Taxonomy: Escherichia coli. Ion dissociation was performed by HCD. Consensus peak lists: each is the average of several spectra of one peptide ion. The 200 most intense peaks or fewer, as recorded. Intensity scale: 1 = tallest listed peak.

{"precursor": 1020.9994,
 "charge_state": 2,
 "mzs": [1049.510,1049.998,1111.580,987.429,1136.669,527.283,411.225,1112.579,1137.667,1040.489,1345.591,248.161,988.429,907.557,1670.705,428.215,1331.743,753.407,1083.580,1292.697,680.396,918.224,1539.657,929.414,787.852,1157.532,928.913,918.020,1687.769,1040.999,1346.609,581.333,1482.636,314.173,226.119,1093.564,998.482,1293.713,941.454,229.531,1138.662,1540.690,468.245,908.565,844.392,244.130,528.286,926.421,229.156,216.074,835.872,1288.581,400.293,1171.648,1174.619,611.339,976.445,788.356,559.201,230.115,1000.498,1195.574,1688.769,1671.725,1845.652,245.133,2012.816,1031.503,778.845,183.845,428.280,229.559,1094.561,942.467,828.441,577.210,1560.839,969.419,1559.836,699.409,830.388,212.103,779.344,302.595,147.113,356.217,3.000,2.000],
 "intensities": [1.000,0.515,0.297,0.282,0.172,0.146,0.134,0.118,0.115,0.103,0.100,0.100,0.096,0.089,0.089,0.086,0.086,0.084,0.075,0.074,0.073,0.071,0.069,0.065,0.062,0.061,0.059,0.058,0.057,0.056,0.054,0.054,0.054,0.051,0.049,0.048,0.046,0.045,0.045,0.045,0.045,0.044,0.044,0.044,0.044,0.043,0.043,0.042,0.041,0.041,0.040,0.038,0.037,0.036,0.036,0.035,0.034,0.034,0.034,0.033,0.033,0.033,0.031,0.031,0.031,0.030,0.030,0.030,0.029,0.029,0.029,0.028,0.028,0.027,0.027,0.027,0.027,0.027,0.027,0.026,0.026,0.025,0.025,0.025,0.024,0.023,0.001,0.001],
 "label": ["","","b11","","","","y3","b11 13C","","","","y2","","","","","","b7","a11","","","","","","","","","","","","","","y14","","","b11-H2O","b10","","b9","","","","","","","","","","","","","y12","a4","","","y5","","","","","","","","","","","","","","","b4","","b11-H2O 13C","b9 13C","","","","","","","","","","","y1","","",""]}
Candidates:
* KISVMGHGMGIPSC[Dioxidation]SIYTK (99%)
Mods: dioxidation on C14
Theoretical neutral mass: 2039.9842 Da
Matched intensity: 19%
Cleavages seen: 10 of 18
Residues whose order the peaks leave open: K1-V4, G6-H7, G8-M9, P12-C14, S15-I16